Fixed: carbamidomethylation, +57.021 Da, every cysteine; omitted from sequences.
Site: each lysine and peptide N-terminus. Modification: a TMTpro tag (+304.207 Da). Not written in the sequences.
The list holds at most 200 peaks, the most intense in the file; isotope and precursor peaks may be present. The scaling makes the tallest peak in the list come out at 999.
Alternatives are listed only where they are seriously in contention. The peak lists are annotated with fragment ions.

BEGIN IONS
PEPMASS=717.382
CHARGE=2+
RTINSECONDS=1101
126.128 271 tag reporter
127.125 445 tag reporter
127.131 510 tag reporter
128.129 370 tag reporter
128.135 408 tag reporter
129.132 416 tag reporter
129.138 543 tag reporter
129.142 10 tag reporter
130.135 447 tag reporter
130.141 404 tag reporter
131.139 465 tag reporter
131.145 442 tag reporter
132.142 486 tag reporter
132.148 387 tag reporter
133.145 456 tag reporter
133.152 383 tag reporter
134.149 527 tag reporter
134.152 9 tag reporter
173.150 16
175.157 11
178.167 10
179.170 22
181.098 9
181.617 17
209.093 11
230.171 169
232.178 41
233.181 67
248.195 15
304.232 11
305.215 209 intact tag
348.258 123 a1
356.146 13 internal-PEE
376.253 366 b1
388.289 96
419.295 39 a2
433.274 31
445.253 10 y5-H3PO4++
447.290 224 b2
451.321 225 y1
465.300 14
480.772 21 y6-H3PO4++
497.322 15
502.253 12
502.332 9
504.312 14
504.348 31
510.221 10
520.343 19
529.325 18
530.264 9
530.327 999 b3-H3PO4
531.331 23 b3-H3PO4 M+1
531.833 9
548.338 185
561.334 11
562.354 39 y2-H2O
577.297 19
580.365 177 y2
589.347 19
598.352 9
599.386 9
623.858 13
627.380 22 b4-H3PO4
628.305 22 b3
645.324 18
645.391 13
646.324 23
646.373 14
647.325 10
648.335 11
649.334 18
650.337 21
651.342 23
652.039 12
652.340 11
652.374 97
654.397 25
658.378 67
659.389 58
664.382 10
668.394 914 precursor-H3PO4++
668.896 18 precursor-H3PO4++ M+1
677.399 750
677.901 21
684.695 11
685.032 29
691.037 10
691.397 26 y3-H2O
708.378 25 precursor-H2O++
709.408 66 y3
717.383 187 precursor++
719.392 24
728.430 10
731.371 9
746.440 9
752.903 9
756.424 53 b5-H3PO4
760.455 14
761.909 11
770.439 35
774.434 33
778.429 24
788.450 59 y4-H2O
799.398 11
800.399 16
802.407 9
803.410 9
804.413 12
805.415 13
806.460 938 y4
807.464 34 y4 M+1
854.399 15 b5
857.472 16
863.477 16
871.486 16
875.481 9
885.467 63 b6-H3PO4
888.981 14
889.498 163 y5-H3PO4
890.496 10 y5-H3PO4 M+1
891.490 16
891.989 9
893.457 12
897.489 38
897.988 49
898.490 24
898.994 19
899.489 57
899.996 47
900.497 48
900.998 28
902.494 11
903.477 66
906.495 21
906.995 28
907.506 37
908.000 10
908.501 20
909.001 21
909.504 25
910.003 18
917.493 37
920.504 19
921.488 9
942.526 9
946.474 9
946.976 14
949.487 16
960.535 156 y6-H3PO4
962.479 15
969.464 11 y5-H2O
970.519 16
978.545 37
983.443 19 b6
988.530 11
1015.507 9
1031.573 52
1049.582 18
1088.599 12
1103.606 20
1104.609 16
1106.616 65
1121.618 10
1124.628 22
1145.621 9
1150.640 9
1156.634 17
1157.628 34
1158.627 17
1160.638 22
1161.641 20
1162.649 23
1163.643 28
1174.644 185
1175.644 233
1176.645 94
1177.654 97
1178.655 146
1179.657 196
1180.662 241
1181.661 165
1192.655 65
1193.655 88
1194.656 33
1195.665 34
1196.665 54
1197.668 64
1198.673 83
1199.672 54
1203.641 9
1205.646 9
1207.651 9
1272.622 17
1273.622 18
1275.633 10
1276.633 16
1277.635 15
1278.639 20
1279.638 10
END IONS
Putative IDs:
#1 AAT[Phospho]PEEK (prob. 99%)
Modifications: phosphorylation on T3
Formula: C47[13C]14H103N10[15N]4O22P
Theoretical neutral mass: 1432.7460 Da
Explained intensity: 68%
Cleavages seen: 6 of 6
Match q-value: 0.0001

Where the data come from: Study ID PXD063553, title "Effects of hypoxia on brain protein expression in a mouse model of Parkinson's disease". Organism(s): Mus musculus. The study tests whether chronic continuous hypoxia (11% oxygen) prevents neurodegeneration in a mouse Parkinson's disease model made by intrastriatal injection of alpha-synuclein preformed fibrils, with alpha-synuclein monomer as the control. Substantia nigra proteomes and phosphoproteomes from four groups (monomer or fibril injection, each under normoxia or hypoxia) were quantified by TMTpro multiplexing. The sample: strain: C57BL/6J; material: substantia nigra; extract: phosphopeptide enrichment (Fe-NTA); method: TMTpro multiplex, Orbitrap LC-MS/MS; mixed conditions: alpha-synuclein monomer or preformed fibril injection, normoxia (21% oxygen) or hypoxia (11% oxygen). Protease used: trypsin. The spectra were recorded with HCD fragmentation.